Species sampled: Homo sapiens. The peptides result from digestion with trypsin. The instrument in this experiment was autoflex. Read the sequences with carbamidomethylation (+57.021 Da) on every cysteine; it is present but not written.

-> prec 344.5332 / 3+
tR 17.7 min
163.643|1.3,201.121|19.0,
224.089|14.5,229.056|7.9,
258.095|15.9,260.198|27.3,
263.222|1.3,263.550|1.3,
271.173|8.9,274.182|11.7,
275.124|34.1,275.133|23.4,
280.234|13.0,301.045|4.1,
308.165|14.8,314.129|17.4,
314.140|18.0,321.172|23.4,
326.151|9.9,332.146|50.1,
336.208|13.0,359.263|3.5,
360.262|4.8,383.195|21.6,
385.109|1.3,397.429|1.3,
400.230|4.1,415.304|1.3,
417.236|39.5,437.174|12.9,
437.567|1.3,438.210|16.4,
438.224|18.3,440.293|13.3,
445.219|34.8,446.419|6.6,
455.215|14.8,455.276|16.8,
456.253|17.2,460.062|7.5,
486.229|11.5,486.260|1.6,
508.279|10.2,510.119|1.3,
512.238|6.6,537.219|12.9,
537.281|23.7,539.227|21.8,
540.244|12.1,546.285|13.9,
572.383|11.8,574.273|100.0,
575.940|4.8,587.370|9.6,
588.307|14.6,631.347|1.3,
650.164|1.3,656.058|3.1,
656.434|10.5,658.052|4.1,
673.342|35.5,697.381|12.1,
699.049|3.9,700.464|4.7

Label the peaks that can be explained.
  260.198 y2 +IK
  359.263 y3 +V
  587.370 y5 +EV
  700.464 y6 +L
  275.124 b2 +HH
  332.146 b3 +G
  574.273 b5 +LE
  673.342 b6 +V
  314.140 b3-H2O

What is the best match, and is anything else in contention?
HHGLEVVIK
How sure: fairly high, 95%

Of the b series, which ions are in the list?
b2, b3, b5 and b6.

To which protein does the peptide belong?
Upstream stimulatory factor 1 (USF1, P22415), residues 298 to 306.

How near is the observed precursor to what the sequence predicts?
Against the calculated m/z of 344.5381, the error is -14.1 ppm.